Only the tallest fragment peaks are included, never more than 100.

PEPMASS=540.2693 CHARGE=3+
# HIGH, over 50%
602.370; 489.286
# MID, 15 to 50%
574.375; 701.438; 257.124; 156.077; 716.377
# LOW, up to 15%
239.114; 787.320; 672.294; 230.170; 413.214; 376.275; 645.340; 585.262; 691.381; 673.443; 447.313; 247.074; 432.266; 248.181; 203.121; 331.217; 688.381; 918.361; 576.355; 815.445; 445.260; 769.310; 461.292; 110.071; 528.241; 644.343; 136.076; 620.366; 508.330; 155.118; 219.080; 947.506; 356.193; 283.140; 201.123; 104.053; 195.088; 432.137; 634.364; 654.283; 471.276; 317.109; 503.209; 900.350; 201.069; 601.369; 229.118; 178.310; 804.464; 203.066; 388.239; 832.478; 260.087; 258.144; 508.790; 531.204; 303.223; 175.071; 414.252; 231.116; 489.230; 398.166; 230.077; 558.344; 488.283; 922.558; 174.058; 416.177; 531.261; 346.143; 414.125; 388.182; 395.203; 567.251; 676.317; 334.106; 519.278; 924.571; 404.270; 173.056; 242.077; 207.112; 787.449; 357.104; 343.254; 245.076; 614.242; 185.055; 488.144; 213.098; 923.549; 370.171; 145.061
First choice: [+229.1629]-TTGIVMDSGDGVTH, 99%
PTMs: a TMT 6/10/11-plex tag on the N-terminus | Formula: C64[13C]4H112N17[15N]O25S | Calculated monoisotopic mass: 1617.7871 Da | Explained intensity: 78% | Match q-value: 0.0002 | Cleavage: one end was not made by the enzyme
Interpreted peaks: 156.077: y1; 257.124: y2; 356.193: y3; 413.214: y4; 207.112: y4++; 528.241: y5; 585.262: y6; 672.294: y7; 787.320: y8; 918.361: y9; 331.217: b1; 432.266: b2; 489.286: b3; 602.370: b4; 701.438: b5; 832.478: b6; 947.506: b7; 239.114: y2-H2O; 395.203: y4-H2O; 567.251: y6-H2O; 654.283: y7-H2O; 769.310: y8-H2O; 900.350: y9-H2O; 414.252: b2-H2O; 471.276: b3-H2O; 303.223: a1; 404.270: a2; 461.292: a3; 574.375: a4; 673.443: a5; 145.061: int. SG; 173.056: int. GD; 175.071: int. DS-CO; 185.055: int. DS-H2O; 201.123: int. VT; 203.066: int. DS; 203.121: int. VM-CO; 219.080: int. MD-CO; 230.077: int. GDG; 231.116: int. VM; 242.077: int. DSG-H2O; 247.074: int. MD; 258.144: int. GVT; 260.087: int. DSG; 317.109: int. SGDG; 334.106: int. MDS; 346.143: int. VMD; 104.053: immonium M; 110.071: immonium H; 230.170: cleaved tag

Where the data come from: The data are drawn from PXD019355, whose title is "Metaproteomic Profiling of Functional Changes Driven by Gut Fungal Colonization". The biological material was derived from Mus musculus. Experimental condition: material: jejunal tissue. The peptides come from proteins digested with trypsin. Which instrument and fragmentation? Orbitrap Fusion Lumos and HCD.